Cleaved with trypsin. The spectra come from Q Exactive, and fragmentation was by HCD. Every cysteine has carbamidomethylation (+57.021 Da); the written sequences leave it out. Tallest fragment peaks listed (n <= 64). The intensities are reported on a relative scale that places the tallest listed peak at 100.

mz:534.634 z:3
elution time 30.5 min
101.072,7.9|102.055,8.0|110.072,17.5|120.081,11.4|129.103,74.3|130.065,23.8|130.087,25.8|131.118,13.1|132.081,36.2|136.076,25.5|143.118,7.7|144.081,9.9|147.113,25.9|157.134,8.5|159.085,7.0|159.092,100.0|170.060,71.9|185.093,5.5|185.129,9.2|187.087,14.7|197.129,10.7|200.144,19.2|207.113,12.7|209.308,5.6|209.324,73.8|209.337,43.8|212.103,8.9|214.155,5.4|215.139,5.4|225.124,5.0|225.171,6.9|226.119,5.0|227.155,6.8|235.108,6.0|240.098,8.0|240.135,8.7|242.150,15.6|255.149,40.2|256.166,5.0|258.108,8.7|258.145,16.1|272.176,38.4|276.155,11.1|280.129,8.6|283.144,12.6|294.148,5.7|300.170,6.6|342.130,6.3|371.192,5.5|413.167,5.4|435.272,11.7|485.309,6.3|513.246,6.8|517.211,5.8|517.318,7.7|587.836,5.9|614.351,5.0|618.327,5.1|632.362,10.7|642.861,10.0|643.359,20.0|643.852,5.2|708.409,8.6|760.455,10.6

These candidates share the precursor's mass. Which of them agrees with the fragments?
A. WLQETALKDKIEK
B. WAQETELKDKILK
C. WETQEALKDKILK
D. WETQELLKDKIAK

A: WLQETALKDKIEK. Matching the b and y ions to the spectrum gives 7 for A, 2 for B, 2 for C and 2 for D.

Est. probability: 99%
Ion assignments: 101.07 is Q immonium | 102.06 is E immonium | 129.10 is y_1-H2O | 130.09 is y_1-NH3 | 147.11 is y_1 | 159.09 is W immonium | 258.15 is y_2-H2O | 272.18 is a_2 | 276.16 is y_2 | 300.17 is b_2 | 371.19 is int. LQE | 485.31 is int. LKDK | 587.84 is y_10^2 | 614.35 is y_5-H2O | 632.36 is y_5 | 642.86 is y_11-H2O^2 | 643.36 is y_11-NH3^2 | 708.41 is y_12^2 | 760.46 is y_6